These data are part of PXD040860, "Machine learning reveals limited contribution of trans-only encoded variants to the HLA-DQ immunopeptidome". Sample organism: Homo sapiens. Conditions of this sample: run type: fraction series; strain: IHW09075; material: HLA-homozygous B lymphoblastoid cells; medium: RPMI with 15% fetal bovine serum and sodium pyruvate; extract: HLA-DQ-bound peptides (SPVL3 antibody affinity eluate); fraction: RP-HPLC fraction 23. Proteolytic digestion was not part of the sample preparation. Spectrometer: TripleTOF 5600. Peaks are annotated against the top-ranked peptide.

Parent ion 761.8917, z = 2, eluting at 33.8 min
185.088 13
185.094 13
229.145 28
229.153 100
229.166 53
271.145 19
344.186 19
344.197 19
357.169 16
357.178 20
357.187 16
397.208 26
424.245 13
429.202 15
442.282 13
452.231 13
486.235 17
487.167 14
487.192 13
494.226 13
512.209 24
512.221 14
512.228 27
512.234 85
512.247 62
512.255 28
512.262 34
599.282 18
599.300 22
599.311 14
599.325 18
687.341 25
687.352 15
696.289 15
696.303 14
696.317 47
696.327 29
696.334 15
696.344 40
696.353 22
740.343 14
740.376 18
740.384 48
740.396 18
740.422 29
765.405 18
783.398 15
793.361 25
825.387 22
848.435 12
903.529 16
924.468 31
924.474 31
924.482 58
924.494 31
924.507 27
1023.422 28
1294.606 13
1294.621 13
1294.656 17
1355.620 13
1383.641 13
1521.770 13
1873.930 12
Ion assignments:
| m/z | ion |
|---|---|
| 229.153 | y(2) |
| 344.186 | y(3) |
| 740.384 | y(7) |
| 924.468 | y(9) |
| 1294.656 | y(13) |
| 357.178 | b(4) |
| 599.300 | b(6) |
| 696.353 | b(7) |
| 783.398 | b(8) |
| 1294.621 | b(13) |
| 397.208 | int(GLEP) |
| 512.234 | int(PGLED) |
Top candidate: LDAGLEPSPGLEDPL
ID confidence: very strong, 99%
Formula: C67H107N15O25 | Theoretical neutral mass: 1521.7563 Da | Error: +8.3 ppm | Share of listed intensity explained: 27% | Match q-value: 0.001 | Organism: Homo sapiens | Stretches of unproven order: L1-D2, A3-G4, L5-E6, P9-E12, P14-L15